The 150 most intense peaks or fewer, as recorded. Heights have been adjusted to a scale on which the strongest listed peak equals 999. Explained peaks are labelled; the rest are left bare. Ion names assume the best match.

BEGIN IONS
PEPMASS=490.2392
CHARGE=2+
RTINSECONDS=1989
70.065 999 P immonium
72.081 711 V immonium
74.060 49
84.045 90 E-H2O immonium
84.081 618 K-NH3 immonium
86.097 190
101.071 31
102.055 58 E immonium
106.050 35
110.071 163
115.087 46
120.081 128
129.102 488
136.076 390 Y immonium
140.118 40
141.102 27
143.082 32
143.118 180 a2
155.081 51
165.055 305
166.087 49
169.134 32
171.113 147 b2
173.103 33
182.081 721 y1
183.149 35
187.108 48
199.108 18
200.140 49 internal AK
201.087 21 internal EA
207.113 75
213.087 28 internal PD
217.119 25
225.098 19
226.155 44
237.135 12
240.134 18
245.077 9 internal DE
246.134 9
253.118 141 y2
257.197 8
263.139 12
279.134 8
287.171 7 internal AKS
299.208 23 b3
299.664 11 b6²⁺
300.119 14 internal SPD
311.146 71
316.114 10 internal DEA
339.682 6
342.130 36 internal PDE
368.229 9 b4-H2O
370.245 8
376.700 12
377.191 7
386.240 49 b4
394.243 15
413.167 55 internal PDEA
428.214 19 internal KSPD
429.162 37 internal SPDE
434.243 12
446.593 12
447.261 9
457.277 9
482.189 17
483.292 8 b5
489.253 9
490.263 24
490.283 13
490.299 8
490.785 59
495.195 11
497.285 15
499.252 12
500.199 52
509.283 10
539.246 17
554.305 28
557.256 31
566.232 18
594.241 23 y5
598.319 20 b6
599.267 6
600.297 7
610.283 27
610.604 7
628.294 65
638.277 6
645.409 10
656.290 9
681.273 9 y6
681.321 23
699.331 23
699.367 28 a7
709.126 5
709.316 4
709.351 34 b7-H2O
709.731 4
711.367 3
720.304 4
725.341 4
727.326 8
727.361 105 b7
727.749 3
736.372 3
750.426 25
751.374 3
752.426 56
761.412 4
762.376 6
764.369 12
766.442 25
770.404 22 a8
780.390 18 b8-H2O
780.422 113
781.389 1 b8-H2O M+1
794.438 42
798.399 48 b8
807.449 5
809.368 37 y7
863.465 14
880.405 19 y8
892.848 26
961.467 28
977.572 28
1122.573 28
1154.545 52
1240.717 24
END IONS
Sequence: VAKSPDEAY, 0.99
Modified residues: none
Elemental formula: C43H66N10O16
Error: -2.0 ppm
Matched intensity: 60%
Cleavages seen: 8 of 8
Source protein: Succinate--CoA ligase [ADP-forming] subunit beta, mitochondrial (SUCLA2, Q9P2R7)
Residues: 76-84
Taxon: Homo sapiens
Observed mass: 978.464 Da
Stretches of unproven order: none

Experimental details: Organisms in this study: Homo sapiens and Human immunodeficiency virus 1. Sample details: strain: CD4.221-C*12:02; material: B lymphoblastoid cells; treatment: HIV-1 NL4-3 PolV472A infection; genotype: virus Pol V472A mutant; time: 3 days post infection; extract: HLA class I peptides (W6/32 immunoprecipitation); fraction: even fraction pool. Data were acquired on peptides that had not been treated with a protease. The instrument in this experiment was Q Exactive HF.